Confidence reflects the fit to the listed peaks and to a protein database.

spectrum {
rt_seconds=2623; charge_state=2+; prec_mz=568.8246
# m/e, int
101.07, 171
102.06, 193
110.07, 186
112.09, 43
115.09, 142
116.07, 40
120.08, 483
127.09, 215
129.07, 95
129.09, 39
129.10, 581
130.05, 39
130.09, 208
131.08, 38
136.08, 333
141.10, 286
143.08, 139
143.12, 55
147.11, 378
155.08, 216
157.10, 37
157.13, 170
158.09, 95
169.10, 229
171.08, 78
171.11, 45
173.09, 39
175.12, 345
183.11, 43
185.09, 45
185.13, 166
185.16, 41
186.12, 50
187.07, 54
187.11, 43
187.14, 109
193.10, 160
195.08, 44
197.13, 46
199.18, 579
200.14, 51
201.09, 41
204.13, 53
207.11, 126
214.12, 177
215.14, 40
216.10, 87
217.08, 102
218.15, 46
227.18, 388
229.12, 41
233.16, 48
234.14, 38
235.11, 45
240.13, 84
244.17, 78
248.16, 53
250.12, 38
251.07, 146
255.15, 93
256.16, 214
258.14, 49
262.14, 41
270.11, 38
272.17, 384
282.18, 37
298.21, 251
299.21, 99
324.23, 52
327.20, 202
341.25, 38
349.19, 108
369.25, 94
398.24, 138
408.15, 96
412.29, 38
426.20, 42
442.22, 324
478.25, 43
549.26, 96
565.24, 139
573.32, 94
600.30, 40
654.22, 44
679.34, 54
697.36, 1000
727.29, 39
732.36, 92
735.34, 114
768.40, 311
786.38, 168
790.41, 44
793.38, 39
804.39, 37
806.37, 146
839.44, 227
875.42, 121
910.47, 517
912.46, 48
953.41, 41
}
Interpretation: LLAAAPAAGEPR
Confidence: very high
Mods: none; Molecular formula: C50H85N15O15; Calculated mass: 1135.6350 Da; Mass error: -0.3 ppm; Order not shown by the fragments: A7-E10
Peak assignments:
175.12  y(1)
272.17  y(2)
600.30  y(6)
697.36  y(7)
349.19  y(7)++
768.40  y(8)
839.44  y(9)
910.47  y(10)
227.18  b(2)
298.21  b(3)
369.25  b(4)
158.09  y(1)-NH3
255.15  y(2)-NH3
679.34  y(7)-H2O
199.18  a(2)
341.25  a(4)
214.12  internal AAA
240.13  internal AAP
256.16  internal LAA
327.20  internal LAAA
426.20  internal PAAGE
102.06  imm(E)
112.09  imm(R-NH3)

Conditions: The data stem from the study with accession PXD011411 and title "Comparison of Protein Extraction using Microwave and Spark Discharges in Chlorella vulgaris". Organism(s): Chlorella vulgaris. Sample details: material: whole cells; treatment: spark discharge; extract: pellet; time: directly processed. enzyme=trypsin. Fragmentation was carried out by HCD, with Q Exactive as the instrument.